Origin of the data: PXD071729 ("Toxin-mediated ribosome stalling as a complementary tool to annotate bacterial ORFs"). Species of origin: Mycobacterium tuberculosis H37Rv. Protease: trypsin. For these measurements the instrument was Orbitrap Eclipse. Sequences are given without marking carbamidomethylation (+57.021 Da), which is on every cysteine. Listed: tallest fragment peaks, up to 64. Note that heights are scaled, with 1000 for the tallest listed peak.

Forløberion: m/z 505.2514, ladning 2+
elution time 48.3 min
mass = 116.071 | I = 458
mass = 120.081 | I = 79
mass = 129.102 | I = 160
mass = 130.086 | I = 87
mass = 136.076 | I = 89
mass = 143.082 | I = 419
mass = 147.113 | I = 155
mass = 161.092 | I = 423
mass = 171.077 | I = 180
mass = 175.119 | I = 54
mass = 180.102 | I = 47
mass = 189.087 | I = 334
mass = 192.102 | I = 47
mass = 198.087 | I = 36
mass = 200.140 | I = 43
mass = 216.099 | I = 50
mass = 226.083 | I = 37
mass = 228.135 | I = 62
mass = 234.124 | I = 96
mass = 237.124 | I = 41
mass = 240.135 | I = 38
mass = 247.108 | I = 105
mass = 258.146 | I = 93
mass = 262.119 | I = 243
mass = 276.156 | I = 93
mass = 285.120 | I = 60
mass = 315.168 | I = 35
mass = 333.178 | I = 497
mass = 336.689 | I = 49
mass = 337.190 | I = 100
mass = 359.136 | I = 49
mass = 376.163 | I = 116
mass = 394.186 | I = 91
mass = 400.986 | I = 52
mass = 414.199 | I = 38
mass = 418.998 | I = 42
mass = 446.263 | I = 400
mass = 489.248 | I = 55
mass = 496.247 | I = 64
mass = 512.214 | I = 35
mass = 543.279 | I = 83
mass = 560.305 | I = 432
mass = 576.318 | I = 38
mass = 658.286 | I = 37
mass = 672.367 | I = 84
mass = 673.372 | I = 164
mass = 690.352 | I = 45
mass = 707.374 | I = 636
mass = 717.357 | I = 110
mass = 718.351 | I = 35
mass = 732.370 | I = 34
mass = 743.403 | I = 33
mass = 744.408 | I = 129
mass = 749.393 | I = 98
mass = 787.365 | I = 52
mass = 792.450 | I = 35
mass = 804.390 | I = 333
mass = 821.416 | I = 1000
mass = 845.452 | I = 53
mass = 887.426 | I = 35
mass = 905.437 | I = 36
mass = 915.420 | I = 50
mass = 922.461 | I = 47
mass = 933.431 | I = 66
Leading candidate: STNFNLGEK [99%]
Formula: C43H68N12O16; Share of listed intensity explained: 68%; Bond coverage: 8 of 8; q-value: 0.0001; Neutral mass: 1008.488 Da; Order not fixed by the main ion series: none
Fragment assignments: 120.081 -> Imm-F, 129.102 -> y1-H2O, 130.086 -> y1-NH3, 147.113 -> y1, 161.092 -> a2, 171.077 -> b2-H2O, 189.087 -> b2, 198.087 -> internal TN-H2O, 200.140 -> internal NL-CO, 216.099 -> internal TN, 228.135 -> internal NL, 234.124 -> internal NF-CO, 258.146 -> y2-H2O, 262.119 -> internal NF, 276.156 -> y2, 285.120 -> b3-H2O, 315.168 -> y3-H2O, 333.178 -> y3, 376.163 -> internal NFN, 414.199 -> internal NLGE, 446.263 -> y4, 489.248 -> internal NFNL, 496.247 -> prec-H2O 2+, 543.279 -> y5-NH3, 560.305 -> y5, 690.352 -> y6-NH3, 707.374 -> y6, 804.390 -> y7-NH3, 821.416 -> y7, 905.437 -> y8-NH3, 922.461 -> y8